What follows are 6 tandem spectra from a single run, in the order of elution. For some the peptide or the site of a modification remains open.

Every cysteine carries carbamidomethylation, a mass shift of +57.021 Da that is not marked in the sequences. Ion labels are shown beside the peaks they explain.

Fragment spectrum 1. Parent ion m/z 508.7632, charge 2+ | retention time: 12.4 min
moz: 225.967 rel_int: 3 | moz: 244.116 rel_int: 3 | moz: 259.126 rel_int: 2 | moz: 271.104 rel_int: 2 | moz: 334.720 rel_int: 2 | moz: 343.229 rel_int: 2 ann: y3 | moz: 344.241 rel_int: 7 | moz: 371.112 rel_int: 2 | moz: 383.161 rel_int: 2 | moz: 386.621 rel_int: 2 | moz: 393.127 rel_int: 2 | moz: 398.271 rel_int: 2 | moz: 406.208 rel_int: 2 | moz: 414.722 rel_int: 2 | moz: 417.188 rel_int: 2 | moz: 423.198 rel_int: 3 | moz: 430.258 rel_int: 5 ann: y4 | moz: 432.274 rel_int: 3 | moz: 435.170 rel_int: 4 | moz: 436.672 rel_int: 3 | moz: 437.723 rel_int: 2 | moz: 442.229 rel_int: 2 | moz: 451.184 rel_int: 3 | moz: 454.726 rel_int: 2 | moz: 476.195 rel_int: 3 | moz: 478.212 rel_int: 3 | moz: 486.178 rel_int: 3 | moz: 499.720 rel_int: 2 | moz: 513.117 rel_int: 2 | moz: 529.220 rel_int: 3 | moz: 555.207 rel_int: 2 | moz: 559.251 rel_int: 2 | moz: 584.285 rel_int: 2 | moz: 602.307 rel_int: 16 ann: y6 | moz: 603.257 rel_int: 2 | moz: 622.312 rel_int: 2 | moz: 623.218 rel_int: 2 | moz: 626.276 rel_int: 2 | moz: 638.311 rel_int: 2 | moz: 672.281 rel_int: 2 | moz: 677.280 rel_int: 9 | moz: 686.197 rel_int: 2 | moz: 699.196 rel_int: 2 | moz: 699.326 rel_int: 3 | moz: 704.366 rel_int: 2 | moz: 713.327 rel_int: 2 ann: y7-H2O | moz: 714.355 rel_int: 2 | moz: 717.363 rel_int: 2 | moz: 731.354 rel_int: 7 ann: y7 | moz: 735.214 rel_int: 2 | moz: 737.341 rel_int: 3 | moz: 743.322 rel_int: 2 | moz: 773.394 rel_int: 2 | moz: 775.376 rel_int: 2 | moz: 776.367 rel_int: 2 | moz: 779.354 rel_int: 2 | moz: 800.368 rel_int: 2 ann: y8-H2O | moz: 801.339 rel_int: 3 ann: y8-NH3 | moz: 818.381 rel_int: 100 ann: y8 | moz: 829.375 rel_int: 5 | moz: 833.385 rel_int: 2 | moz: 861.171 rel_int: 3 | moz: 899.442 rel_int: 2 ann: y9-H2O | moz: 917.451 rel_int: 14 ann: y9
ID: VVSEGDSPVK (near certain)
Intensity explained: 53%
Bonds covered: 6 of 9
Protein: DNA ligase (LIG1, A0A3S5ZPU0)
Neutral mass: 1015.512 Da

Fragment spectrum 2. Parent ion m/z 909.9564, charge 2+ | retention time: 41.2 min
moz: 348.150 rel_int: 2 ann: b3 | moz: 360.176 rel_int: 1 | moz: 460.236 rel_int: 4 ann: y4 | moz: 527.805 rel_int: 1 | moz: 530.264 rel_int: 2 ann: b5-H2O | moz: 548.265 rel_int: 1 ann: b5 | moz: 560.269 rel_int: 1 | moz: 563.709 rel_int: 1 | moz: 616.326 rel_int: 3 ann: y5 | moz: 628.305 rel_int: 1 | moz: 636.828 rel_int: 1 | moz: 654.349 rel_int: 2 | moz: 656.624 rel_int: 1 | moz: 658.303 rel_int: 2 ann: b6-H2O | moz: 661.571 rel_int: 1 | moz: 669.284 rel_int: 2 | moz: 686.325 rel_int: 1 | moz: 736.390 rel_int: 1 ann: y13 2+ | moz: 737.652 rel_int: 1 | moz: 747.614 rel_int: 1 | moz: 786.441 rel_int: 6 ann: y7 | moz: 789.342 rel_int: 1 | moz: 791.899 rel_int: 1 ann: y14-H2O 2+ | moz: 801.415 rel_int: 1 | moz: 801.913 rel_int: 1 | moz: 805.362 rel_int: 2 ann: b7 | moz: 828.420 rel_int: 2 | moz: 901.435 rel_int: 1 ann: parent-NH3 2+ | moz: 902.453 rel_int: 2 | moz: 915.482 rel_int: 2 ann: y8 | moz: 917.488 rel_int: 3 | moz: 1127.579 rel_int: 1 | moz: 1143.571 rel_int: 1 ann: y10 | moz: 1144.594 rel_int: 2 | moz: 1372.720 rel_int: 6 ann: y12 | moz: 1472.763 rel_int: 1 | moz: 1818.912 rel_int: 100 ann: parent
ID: FAEVTQEVEVARPTDK (very likely)
Intensity explained: 82%
Bonds covered: 9 of 15
Protein: Kinesin-like protein (KIF23, A5D7N6)
Neutral mass: 1817.898 Da

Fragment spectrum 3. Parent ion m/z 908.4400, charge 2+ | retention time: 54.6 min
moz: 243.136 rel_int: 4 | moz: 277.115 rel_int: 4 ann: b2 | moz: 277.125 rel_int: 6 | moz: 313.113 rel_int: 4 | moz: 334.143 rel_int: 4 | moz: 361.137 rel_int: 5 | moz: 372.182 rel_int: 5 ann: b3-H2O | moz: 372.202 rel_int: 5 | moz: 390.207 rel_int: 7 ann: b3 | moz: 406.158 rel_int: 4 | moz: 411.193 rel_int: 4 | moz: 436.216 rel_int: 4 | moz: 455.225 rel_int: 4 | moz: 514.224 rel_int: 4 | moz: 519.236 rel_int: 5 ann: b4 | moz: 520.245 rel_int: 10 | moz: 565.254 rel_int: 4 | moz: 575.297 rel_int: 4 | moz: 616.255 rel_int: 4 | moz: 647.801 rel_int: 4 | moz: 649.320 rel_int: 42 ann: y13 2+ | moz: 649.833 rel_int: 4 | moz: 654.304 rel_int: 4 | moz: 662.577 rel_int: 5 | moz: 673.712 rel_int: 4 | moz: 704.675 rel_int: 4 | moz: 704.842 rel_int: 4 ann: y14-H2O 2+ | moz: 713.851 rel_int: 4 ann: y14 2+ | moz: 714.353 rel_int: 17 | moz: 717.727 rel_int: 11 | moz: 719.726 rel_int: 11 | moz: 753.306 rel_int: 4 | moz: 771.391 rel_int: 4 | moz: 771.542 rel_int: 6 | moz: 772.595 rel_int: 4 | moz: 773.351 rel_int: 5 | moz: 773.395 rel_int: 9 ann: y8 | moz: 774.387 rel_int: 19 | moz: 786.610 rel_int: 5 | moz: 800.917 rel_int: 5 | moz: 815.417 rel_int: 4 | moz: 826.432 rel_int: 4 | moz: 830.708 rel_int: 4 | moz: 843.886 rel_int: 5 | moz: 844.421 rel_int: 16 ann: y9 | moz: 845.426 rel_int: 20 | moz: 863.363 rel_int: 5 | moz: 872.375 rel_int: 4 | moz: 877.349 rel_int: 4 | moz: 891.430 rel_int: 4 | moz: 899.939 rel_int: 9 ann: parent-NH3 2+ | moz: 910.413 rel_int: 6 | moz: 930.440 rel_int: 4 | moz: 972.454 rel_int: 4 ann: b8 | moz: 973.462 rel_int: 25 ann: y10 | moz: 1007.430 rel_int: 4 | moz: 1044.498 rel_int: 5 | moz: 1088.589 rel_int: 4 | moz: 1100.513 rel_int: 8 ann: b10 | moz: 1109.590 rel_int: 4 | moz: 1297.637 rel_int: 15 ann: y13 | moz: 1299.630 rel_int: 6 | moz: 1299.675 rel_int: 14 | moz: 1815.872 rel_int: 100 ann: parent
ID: EFLEPVQEAGGQADAVR (very likely)
Intensity explained: 47%
Bonds covered: 7 of 16
Protein: Cell growth regulator with EF hand domain protein 1 (CGREF1, Q24JZ6)
Neutral mass: 1814.865 Da

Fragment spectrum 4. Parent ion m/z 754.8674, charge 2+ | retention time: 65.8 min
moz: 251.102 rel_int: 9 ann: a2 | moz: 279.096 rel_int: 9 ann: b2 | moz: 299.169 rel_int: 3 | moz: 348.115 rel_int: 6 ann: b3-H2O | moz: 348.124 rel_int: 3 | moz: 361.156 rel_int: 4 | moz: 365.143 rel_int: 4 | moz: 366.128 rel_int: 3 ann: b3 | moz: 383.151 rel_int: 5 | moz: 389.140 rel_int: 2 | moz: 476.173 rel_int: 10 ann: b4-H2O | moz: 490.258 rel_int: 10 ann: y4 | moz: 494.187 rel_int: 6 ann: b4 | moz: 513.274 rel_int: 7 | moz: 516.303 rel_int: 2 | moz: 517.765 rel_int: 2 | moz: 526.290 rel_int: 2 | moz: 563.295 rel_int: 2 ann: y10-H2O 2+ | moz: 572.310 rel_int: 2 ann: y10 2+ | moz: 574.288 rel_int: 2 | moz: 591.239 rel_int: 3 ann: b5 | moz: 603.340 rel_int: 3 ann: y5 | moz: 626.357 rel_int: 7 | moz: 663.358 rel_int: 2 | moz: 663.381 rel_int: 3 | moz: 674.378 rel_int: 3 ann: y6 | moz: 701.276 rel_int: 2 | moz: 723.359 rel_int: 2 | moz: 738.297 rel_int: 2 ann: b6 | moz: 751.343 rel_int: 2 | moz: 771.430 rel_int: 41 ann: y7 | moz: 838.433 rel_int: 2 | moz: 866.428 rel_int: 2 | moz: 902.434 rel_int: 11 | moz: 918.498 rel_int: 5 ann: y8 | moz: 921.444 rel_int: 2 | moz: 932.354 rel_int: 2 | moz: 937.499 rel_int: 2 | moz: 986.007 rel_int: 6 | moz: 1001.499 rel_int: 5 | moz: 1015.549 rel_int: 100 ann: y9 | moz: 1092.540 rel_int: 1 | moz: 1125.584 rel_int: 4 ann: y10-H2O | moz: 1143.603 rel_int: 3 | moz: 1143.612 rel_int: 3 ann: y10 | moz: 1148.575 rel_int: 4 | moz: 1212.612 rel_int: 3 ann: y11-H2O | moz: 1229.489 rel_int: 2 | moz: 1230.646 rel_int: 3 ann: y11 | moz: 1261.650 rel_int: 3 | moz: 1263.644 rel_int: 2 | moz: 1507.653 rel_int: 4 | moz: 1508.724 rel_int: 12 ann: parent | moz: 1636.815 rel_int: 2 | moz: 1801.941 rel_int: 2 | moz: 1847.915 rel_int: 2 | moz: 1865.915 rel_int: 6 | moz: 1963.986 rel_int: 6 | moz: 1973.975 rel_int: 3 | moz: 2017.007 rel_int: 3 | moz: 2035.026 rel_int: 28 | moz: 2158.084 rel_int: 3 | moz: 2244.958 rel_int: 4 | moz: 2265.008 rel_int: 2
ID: DYSQPFPAISVER (near certain)
Intensity explained: 59%
Bonds covered: 8 of 12
Protein: Low-density lipoprotein receptor-related protein 2 (LRP2, F1N6H1)
Neutral mass: 1507.720 Da

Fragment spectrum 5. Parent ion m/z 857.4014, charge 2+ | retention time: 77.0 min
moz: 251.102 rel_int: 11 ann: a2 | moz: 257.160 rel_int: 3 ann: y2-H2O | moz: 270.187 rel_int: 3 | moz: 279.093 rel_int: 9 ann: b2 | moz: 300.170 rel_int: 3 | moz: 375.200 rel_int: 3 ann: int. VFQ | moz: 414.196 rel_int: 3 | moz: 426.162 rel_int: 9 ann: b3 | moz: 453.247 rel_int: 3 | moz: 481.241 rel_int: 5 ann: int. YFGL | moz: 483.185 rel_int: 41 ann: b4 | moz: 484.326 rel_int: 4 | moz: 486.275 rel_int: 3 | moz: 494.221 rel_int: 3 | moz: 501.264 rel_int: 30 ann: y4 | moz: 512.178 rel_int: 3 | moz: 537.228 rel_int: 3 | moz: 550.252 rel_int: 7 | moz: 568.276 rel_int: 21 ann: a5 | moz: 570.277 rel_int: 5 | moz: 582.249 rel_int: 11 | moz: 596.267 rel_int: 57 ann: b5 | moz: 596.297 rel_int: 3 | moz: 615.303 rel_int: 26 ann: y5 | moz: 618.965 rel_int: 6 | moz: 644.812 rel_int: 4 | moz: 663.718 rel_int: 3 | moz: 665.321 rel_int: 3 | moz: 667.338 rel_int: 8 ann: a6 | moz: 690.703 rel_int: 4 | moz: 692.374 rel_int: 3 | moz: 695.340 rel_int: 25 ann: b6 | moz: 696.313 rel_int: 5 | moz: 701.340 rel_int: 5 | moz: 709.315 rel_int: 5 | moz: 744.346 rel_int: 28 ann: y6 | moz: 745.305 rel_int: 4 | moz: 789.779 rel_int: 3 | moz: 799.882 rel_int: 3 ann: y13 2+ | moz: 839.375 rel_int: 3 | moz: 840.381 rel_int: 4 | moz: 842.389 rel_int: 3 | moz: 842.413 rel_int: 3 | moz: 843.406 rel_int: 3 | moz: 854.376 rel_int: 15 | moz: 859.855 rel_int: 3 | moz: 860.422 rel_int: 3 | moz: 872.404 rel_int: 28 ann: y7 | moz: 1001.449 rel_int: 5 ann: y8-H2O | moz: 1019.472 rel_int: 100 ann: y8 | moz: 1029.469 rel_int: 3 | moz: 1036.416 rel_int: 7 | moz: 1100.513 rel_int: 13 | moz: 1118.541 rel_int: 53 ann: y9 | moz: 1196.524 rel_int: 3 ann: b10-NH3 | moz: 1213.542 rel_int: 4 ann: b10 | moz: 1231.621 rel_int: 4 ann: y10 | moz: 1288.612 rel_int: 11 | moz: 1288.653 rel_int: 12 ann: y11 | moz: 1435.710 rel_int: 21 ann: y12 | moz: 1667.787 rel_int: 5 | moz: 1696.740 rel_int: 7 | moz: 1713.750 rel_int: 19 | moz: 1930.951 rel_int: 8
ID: DYFGLVFQENPEQK (near certain)
Intensity explained: 71%
Bonds covered: 10 of 13
Protein: Protein 4.1 (EPB41L2, A0A3Q1LWK1)
Neutral mass: 1712.788 Da

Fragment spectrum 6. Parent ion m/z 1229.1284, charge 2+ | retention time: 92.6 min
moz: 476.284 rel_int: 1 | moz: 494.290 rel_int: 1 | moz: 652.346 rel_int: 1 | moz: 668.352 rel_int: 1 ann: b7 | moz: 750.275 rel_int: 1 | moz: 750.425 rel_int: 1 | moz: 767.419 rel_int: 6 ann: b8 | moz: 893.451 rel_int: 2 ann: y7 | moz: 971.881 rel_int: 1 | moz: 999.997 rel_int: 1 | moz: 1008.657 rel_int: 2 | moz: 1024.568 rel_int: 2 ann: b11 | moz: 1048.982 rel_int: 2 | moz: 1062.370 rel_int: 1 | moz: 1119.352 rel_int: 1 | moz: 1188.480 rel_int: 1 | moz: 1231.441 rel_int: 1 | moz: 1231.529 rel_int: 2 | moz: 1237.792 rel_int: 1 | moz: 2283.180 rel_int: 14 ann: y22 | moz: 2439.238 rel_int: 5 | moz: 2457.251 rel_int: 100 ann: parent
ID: SSPPTVVVSGIGSPEGIAFDWINK (toss-up)
Neutral mass: 2456.242 Da

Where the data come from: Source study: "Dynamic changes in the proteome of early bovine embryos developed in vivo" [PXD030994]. Sampled organism(s): Bos taurus. The digestion used trypsin. Measurements were performed with timsTOF Pro as the instrument.